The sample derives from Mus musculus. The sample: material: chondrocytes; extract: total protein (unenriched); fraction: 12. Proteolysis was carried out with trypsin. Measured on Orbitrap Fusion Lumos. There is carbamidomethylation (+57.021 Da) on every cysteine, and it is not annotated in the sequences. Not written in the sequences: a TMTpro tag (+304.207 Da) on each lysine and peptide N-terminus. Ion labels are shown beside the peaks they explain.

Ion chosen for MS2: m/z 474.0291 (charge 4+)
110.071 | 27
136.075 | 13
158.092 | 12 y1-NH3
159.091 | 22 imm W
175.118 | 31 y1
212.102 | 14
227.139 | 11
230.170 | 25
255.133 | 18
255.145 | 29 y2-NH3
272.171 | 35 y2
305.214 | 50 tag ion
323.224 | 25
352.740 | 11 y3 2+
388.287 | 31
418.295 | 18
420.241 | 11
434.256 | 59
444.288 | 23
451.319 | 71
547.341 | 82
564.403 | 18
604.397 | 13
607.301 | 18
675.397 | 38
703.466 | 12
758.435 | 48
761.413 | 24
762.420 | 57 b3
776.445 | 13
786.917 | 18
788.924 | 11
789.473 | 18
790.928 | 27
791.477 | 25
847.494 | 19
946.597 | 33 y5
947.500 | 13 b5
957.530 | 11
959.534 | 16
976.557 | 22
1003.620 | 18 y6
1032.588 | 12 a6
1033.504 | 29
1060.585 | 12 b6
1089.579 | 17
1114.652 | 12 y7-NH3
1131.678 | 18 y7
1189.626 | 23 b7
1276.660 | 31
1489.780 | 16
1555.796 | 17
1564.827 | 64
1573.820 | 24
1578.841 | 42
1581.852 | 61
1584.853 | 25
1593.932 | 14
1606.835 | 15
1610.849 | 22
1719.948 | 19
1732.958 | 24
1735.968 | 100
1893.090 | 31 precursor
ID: RWDQGLEKPR
Match probability: 99%
Other contenders: nothing close
Modifications: only the fixed ones
Molecular formula: C72[13C]14H139N21[15N]4O22
Monoisotopic mass: 1892.0878 Da
Error: -0.2 ppm
Bonds covered: 7 of 9
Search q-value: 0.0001
Protein: Protein flightless-1 homolog (Flii, Q9JJ28)
Protein positions: 475-484
Protein's organism: Mus musculus
Neutral mass: 1892.087 Da
Residues whose order the peaks leave open: R1-D3